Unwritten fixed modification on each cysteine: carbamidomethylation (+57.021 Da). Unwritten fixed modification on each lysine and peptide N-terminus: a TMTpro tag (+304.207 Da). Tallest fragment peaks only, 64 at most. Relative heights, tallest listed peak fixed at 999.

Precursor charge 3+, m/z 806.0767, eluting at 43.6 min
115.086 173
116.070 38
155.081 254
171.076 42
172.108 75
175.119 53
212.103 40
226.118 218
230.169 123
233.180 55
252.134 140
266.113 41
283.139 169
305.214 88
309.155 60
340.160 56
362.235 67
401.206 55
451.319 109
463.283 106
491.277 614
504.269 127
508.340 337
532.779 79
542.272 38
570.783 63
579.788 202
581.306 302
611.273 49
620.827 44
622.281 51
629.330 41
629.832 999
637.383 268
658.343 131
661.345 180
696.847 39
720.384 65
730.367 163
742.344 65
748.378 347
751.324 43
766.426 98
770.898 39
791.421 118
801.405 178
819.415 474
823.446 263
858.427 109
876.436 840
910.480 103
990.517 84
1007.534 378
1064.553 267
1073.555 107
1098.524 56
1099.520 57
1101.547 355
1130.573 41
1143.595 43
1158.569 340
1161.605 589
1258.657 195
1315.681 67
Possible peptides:
  GEP[Oxidation]GSAGPQGPPGPSGEEGK 75%
Measured neutral mass: 2415.208 Da
Peak identities:
internal GP 155.081
internal P[Oxidation]G 171.076
internal PQ 226.118
internal GPP 252.134
internal GPQ 283.139
intact tag 305.214
internal GPPG 309.155
internal GPQG 340.160
b(1) 362.235
y(1) 451.319
a(2) 463.283
b(2) 491.277
y(7)++ 504.269
y(2) 508.340
y(8)++ 532.779
y(9)++ 581.306
y(10)-H2O++ 620.827
y(10)++ 629.832
y(3) 637.383
y(11)++ 658.343
b(4) 661.345
a(5) 720.384
b(5)-H2O 730.367
b(5) 748.378
y(4) 766.426
y(13)++ 770.898
a(6) 791.421
b(6)-H2O 801.405
b(6) 819.415
y(5) 823.446
b(7)-H2O 858.427
b(7) 876.436
y(6) 910.480
y(7) 1007.534
y(8) 1064.553
a(9) 1073.555
b(9) 1101.547
a(10) 1130.573
y(9)-H2O 1143.595
b(10) 1158.569
y(9) 1161.605
y(10) 1258.657
y(11) 1315.681

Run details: The sample originates from Homo sapiens. Enzyme: trypsin. MS/MS on Orbitrap Exploris 480, fragmentation by HCD.